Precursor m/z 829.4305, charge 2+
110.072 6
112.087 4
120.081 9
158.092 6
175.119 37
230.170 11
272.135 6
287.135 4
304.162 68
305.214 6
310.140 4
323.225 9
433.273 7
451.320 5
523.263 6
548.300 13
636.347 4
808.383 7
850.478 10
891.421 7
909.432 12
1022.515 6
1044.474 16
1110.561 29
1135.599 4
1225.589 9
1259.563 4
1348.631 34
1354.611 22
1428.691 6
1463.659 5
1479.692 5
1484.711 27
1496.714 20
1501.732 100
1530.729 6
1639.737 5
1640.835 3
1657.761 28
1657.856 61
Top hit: (+304.21)-QDMETILSFNR [0.99]
Bond coverage: 7 of 10
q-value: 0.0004
Protein: aldose reductase (LOC103050065, A0A9F2QV28)
Protein positions: 262-272
Measured neutral mass: 1656.846 Da
Residues whose order the peaks leave open: M3-E4, S8-N10
Labelled peaks:
175.119	y1
523.263	y4
636.347	y5
850.478	y7
1110.561	y9
1225.589	y10
433.273	b1
548.300	b2
808.383	b4
909.432	b5
1022.515	b6
1135.599	b7
158.092	y1-NH3
272.135	y2-NH3
891.421	b5-H2O
1657.856	precursor
112.087	R-NH3 immonium
120.081	F immonium
305.214	intact tag

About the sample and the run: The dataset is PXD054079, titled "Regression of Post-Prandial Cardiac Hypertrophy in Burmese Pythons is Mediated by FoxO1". The sample is from Python bivittatus. Conditions of this sample: material: heart ventricle tissue; mixed: pooled feeding timepoints (TMT multiplex). Protease: trypsin. The mass spectrometer used for acquisition was Q Exactive HF-X. Multiply charged fragments may be listed at their singly charged m/z, since the data were charge-deconvoluted.